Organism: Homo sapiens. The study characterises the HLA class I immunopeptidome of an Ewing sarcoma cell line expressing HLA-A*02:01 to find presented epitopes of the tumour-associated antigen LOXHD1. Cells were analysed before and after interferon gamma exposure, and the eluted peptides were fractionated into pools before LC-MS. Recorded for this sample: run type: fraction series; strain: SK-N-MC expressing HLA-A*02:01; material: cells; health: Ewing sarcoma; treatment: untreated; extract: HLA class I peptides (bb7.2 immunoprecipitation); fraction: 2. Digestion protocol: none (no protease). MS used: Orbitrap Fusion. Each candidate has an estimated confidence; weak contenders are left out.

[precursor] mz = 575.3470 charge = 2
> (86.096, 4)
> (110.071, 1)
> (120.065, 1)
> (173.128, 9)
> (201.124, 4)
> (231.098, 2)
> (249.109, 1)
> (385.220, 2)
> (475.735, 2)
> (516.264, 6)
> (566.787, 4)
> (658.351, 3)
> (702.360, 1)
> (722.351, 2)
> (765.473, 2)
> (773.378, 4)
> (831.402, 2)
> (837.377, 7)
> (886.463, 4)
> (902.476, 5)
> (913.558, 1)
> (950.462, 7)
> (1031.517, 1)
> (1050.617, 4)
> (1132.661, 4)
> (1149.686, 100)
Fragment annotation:
765.473 y6
385.220 b3 +RLD
1149.686 precursor
86.096 immonium L/I
110.071 immonium H
Peptide: RLDQLLRHV
Estimated probability: 60%
Probably co-isolated: SLIDM[+15.9949]RGIET [z=2] - y1 120.065, b2 201.124, y2 249.109, y6 722.351, y7 837.377, b8 902.476, y8 950.462, b9 1031.517